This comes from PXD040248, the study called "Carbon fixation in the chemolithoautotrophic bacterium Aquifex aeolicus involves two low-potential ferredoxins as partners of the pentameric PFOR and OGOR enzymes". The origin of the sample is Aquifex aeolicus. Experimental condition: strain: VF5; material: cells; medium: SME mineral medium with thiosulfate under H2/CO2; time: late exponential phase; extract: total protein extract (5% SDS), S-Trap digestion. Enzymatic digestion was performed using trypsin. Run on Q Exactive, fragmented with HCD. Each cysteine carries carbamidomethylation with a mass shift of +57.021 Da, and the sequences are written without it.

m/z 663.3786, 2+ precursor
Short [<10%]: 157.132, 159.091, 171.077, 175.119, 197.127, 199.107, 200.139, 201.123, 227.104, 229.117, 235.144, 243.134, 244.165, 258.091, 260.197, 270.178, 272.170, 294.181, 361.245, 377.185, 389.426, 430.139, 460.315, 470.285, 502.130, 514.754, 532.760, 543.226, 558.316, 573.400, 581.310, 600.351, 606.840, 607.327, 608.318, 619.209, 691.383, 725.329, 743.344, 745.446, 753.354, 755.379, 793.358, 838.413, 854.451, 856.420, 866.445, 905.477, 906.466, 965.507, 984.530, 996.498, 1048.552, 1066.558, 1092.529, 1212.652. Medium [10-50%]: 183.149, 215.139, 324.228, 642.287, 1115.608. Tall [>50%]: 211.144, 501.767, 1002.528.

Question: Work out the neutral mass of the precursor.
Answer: It comes to 1324.743 Da, via (m/z − 1.00728) × 2.

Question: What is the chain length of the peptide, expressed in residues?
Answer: Its length is 12 residues.

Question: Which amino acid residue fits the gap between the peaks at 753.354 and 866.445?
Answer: The two peaks differ by 113.091; this matches leucine or isoleucine (L/I), residue mass 113.084.

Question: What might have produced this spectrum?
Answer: IPIPCGDIVTIK
Estimated probability: 99%

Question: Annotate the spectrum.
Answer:
* 183.149 = a2
* 197.127 = TI-H2O internal
* 201.123 = VT internal
* 211.144 = b2
* 215.139 = TI internal
* 229.117 = DI internal
* 258.091 = PC internal
* 260.197 = y2
* 324.228 = b3
* 361.245 = y3
* 430.139 = PCGD internal
* 460.315 = y4
* 501.767 = y9^2
* 543.226 = PCGDI internal
* 558.316 = y10^2
* 573.400 = y5
* 581.310 = b5
* 606.840 = y11^2
* 642.287 = PCGDIV internal
* 745.446 = y7
* 753.354 = b7
* 866.445 = b8
* 905.477 = y8
* 965.507 = b9
* 1002.528 = y9
* 1048.552 = b10-H2O
* 1066.558 = b10
* 1115.608 = y10